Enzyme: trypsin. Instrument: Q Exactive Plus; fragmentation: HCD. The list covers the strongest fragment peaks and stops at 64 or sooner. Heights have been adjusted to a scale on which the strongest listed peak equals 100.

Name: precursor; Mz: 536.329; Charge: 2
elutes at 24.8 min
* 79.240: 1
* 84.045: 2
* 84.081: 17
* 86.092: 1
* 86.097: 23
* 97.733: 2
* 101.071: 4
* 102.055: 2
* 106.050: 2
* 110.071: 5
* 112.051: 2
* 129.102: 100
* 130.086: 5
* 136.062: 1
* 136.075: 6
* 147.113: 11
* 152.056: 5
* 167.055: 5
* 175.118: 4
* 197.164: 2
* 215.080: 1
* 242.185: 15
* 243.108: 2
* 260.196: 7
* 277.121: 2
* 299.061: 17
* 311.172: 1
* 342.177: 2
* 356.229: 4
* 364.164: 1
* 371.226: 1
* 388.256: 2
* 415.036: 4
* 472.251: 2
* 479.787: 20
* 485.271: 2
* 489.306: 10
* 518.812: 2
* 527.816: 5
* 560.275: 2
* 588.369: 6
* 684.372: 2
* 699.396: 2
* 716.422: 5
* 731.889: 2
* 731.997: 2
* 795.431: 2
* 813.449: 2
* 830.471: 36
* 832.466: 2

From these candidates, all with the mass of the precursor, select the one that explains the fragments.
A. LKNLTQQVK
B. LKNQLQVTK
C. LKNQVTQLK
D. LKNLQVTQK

Answer C: LKNQVTQLK. How many b and y ions does each candidate match? 6 for A, 7 for B, 10 for C and 6 for D.

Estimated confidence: 0.99
Assigned peaks: y(1)-H2O = 129.102; y(7) = 830.471; Imm-L/I = 86.097; y(8)²⁺ = 479.787; Imm-K-NH3 = 84.081; b(2) = 242.185; y(1) = 147.113; y(4) = 489.306; y(2) = 260.196; y(5) = 588.369; y(1)-NH3 = 130.086; y(6) = 716.422; precursor-NH3²⁺ = 527.816; Imm-Q = 101.071; b(3) = 356.229; y(7)-NH3 = 813.449; internal NQ = 243.108; b(7)-NH3 = 795.431; Imm-Q-NH3 = 84.045; y(3) = 388.256; internal NQV = 342.177; y(6)-NH3 = 699.396; y(3)-NH3 = 371.226